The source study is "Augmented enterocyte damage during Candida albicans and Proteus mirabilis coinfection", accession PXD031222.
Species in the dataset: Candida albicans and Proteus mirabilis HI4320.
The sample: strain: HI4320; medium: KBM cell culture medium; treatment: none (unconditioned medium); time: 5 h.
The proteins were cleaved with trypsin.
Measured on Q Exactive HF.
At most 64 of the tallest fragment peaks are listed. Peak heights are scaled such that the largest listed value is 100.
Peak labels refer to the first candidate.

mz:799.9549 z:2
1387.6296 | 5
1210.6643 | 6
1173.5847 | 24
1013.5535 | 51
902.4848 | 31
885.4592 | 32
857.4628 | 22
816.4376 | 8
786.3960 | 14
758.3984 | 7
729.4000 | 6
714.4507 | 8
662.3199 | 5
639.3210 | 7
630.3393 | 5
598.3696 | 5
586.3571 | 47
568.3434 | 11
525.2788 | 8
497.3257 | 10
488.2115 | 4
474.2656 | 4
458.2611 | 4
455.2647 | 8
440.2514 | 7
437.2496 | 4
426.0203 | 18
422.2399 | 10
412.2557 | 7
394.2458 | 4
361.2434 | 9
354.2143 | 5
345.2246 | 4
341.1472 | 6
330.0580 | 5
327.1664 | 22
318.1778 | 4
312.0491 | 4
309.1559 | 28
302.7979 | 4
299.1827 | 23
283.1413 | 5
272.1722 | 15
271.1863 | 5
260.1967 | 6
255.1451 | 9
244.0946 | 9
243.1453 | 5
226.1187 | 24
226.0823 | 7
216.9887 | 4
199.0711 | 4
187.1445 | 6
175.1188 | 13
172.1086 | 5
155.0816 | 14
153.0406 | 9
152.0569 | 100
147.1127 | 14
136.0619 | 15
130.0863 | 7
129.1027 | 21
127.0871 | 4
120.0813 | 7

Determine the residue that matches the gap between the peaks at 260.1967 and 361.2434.
Spacing 101.0467 -> threonine (T), residue mass 101.0477.

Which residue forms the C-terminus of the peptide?
Lysine [K].

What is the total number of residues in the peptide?
The peptide has 15 residues.

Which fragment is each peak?
imm. F at 120.0813 | y1-H2O at 129.1027 | y1-NH3 at 130.0863 | y1 at 147.1127 | internal-PGA at 226.1187 | y2 at 260.1967 | a3 at 271.1863 | b3 at 299.1827 | internal-PGAT at 327.1664 | internal-PEN at 341.1472 | internal-KPGA at 354.2143 | y3 at 361.2434 | internal-PGATI at 440.2514 | internal-PENF at 488.2115 | b5 at 525.2788 | y6-H2O at 568.3434 | y6 at 586.3571 | b6 at 639.3210 | y7 at 714.4507 | a7 at 758.3984 | b7 at 786.3960 | a8 at 857.4628 | b8 at 885.4592 | b9 at 1013.5535

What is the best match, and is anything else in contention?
{"AARPENFVKPGATIK": "99%"}

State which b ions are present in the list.
b3, b5, b6, b7, b8 and b9.

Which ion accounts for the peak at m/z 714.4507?
The peak at m/z 714.4507 belongs to y7, i.e. the last 7 residues (KPGATIK), charge 1+.